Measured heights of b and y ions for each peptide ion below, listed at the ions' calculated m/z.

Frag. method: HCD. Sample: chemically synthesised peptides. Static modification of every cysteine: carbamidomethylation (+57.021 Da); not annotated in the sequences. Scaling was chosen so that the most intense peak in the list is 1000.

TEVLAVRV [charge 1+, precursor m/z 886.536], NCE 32
231.098=440 [b2]
274.187=160 [y2]
330.166=830 [b3]
373.256=100 [y3]
443.250=380 [b4]
444.293=120 [y4]
514.287=640 [b5]
557.377=260 [y5]
613.356=170 [b6]
656.445=1000 [y6]
769.457=420 [b7]
785.488=70 [y7]

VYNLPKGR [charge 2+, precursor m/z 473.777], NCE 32
175.119=120 [y1]
229.148=20 [y4^2+]
232.140=40 [y2]
263.139=220 [b2]
285.690=30 [y5^2+]
342.711=80 [y6^2+]
360.235=40 [y3]
377.182=300 [b3]
424.243=280 [y7^2+]
457.288=1000 [y4]
490.266=10 [b4]
570.372=270 [y5]
684.415=840 [y6]
847.478=230 [y7]

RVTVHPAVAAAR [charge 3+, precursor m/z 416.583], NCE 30
175.119=120 [y1]
246.156=30 [y2]
297.180=310 [b5^2+]
317.193=100 [y3]
328.198=690 [y7^2+]
345.706=90 [b6^2+]
357.224=60 [b3]
381.224=200 [b7^2+]
388.230=440 [y4]
396.727=20 [y8^2+]
430.759=60 [b8^2+]
456.293=610 [b4]
466.277=50 [b9^2+]
487.299=790 [y5]
496.785=10 [y10^2+]
501.796=20 [b10^2+]
558.336=610 [y6]
593.352=1000 [b5]
655.389=610 [y7]

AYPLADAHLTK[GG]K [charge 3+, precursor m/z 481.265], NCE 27
147.113=30 [y1]
235.108=90 [b2]
370.724=10 [y5^2+]
389.251=20 [y2]
406.243=100 [y6^2+]
463.756=20 [y7^2+]
490.298=70 [y3]
499.275=240 [y8^2+]
555.817=210 [y9^2+]
603.382=70 [y4]
604.343=1000 [y10^2+]
740.441=40 [y5]
811.478=30 [y6]
926.505=30 [y7]
997.543=70 [y8]
1110.627=10 [y9]

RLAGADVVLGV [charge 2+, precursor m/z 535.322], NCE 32
118.086=90 [y1]
175.108=270 [y2]
288.192=120 [y3]
292.661=10 [b6^2+]
342.195=50 [b7^2+]
391.730=30 [b8^2+]
469.288=10 [b5]
584.315=450 [b6]
683.383=720 [b7]
782.452=1000 [b8]
895.536=210 [b9]
952.557=100 [b10]